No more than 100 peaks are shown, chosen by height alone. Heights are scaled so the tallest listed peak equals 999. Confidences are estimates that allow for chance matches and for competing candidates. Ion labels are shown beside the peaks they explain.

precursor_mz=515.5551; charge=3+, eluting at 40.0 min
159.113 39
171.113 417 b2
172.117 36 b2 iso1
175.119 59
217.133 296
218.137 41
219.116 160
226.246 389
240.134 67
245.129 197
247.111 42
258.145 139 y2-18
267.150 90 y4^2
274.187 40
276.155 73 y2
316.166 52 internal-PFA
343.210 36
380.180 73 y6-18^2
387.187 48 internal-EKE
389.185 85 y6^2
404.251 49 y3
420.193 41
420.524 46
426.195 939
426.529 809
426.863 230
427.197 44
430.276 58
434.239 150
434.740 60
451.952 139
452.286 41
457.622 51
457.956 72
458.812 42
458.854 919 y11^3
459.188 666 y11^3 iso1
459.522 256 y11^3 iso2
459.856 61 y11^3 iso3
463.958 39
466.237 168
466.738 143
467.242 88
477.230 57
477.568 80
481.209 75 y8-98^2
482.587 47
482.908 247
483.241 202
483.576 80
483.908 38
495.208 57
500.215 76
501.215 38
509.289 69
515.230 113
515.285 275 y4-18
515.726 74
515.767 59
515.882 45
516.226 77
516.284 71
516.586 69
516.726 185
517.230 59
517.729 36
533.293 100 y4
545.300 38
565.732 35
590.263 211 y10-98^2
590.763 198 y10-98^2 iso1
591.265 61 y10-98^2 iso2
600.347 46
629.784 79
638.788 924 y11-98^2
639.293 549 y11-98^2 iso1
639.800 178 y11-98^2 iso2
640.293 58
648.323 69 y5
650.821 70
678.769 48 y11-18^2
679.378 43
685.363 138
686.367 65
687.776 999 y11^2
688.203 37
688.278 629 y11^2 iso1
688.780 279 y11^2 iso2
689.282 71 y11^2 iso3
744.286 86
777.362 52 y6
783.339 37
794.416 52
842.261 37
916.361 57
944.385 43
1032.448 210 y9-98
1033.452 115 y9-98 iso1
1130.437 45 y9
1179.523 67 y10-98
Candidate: AVPFAS(ph)DEDEKEK (almost certain)
Error: -0.6 ppm
Measured neutral mass: 1543.643 Da
Specificity: one end was not made by the enzyme
Order not fixed by the main ion series: A1-V2, P3-F4, A5-D7, E12-K13

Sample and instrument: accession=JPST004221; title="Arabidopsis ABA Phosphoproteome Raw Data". Sampled organism(s): Arabidopsis thaliana. Sample details: strain: Col-0; genotype: wild type; material: root; treatment: abscisic acid (ABA); dose: 50 µM; time: 0 min; extract: phosphopeptide enrichment (HAMMOC). The protease here was trypsin. Which instrument and fragmentation? Q Exactive and HCD.